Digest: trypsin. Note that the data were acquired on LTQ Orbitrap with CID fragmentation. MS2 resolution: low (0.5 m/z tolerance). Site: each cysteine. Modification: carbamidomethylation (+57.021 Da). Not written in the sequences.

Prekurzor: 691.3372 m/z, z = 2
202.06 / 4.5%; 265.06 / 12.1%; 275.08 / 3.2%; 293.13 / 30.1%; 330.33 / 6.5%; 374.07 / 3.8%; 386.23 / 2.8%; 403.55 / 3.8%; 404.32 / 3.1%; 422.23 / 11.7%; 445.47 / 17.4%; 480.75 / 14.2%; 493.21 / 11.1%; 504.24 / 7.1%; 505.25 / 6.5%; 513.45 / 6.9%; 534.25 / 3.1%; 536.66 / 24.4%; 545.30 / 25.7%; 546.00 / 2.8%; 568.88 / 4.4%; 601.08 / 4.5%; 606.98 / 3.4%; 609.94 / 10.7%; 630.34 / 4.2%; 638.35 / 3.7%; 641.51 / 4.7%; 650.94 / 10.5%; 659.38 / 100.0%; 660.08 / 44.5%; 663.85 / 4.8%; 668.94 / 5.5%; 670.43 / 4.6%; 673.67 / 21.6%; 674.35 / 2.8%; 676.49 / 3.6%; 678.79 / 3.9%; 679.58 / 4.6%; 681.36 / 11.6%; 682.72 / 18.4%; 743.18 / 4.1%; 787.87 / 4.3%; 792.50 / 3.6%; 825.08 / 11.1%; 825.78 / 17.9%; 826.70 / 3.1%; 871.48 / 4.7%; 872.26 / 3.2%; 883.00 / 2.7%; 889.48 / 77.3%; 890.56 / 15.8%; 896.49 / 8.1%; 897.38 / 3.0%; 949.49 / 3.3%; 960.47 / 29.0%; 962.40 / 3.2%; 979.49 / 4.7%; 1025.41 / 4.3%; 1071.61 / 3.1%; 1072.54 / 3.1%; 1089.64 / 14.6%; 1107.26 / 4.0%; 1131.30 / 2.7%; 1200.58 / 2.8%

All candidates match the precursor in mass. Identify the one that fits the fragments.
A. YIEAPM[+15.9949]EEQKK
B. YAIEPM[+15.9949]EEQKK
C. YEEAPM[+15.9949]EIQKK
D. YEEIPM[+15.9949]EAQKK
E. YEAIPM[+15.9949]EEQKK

C
Ion matches (b and y): 6 for A, 6 for B, 15 for C, 11 for D and 9 for E.

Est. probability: 0.99
Interpreted peaks:
- 889.48: y7
- 293.13: b2
- 960.47: y8
- 545.30: y9 2+
- 445.47: y7 2+
- 890.56: y7 isotope
- 1089.64: y9
- 480.75: y8 2+
- 265.06: a2
- 422.23: b3
- 493.21: b4
- 609.94: y10 2+
- 871.48: y7-H2O
- 979.49: b8
- 792.50: y6
- 1071.61: y9-H2O
- 386.23: y3-NH3
- 1200.58: y10-H2O